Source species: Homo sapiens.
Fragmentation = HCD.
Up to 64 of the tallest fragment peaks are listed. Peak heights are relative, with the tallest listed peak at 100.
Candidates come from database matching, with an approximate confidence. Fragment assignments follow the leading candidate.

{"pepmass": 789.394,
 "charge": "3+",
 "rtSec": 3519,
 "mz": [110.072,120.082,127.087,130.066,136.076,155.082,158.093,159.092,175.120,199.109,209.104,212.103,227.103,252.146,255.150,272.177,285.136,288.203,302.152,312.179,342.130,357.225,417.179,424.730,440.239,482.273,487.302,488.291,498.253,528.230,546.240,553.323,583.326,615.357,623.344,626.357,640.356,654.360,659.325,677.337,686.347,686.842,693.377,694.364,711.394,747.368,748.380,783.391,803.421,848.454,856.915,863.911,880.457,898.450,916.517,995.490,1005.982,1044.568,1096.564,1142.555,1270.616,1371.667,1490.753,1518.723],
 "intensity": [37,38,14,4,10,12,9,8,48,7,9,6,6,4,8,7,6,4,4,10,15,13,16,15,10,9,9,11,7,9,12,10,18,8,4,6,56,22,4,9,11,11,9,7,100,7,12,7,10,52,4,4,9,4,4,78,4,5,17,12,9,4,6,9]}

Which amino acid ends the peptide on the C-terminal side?
R, arginine.

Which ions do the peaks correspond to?
  711.394 y6
  995.490 b9
  640.356 y5
  848.454 y7
  175.120 y1
  120.082 imm(F)
  110.072 imm(H)
  654.360 b6
  583.326 b5
  1096.564 y9
  342.130 int(PED)
  424.730 y7++
  357.225 b3
  1142.555 b10
  686.842 y11++ 13C
  686.347 y11++
  440.239 y3
  553.323 y4
  312.179 y2
  880.457 b8
  1518.723 b13
  1270.616 b11
  158.093 y1-NH3
  209.104 int(HA)
  693.377 y6-H2O
  694.364 y6-NH3
  783.391 precursor-H2O+++
  199.109 int(PE-CO)
  285.136 int(FH)
  227.103 int(PE)
  1371.667 b12
  856.915 y14++
  863.911 b15++

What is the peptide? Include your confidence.
LSRPEAPEDFQTFHASLQHR (very high, 99%)

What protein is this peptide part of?
Archaemetzincin-1 (AMZ1, Q400G9), residues 68 to 87.

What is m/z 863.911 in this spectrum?
m/z 863.911 = b15++; the first 15 residues (LSRPEAPEDFQTFHA), charge 2+.